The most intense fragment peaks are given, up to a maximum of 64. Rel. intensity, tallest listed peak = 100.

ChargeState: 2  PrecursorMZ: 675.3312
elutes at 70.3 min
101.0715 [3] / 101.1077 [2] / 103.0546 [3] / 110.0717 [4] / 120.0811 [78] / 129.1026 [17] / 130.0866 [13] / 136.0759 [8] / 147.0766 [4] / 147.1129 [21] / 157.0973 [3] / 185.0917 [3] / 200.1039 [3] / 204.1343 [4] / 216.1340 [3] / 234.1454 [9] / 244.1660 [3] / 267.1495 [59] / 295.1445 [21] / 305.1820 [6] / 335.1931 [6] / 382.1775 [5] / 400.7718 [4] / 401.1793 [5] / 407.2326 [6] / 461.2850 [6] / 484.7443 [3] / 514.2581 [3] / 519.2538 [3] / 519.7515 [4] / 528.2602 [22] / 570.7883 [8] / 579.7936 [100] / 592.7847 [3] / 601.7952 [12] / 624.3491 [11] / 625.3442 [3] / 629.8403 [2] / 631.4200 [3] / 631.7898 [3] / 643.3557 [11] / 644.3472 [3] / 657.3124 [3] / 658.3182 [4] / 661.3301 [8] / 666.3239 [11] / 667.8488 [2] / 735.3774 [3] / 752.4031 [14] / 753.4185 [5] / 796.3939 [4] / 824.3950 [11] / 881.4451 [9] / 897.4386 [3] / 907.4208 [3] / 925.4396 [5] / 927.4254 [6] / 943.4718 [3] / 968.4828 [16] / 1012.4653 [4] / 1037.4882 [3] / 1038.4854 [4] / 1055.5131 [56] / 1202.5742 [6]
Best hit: FFSSEQYRTGK
Assignment confidence: almost certain
Molecular formula: C61H88N16O19 | Calculated monoisotopic mass: 1348.6412 Da | Mass error: +4.9 ppm | Share of listed intensity explained: 62% | Backbone bonds with an ion: 10 of 10 | From protein: 3-hydroxyanthranilate 3,4-dioxygenase (HAAO, P46952) | Order taken from the database: none
Identified fragments:
- imm. F, 120.0811
- a2, 267.1495
- y9, 1055.5131
- y9++, 528.2602
- b2, 295.1445
- y1, 147.1129
- y1-H2O, 129.1026
- y8, 968.4828
- y6, 752.4031
- y1-NH3, 130.0866
- y10++, 601.7952
- y5, 624.3491
- prec-H2O++, 666.3239
- y7, 881.4451
- imm. Y, 136.0759
- y10, 1202.5742
- y4, 461.2850
- y3, 305.1820
- b3, 382.1775
- y9-NH3++, 519.7515
- y9-NH3, 1038.4854
- y2, 204.1343
- y9-H2O++, 519.2538
- y6-NH3, 735.3774
- y8++, 484.7443
- y10-H2O++, 592.7847
- imm. Q, 101.0715
- imm. K, 101.1077

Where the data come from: The specimen is from Homo sapiens. Fragmentation was carried out by HCD.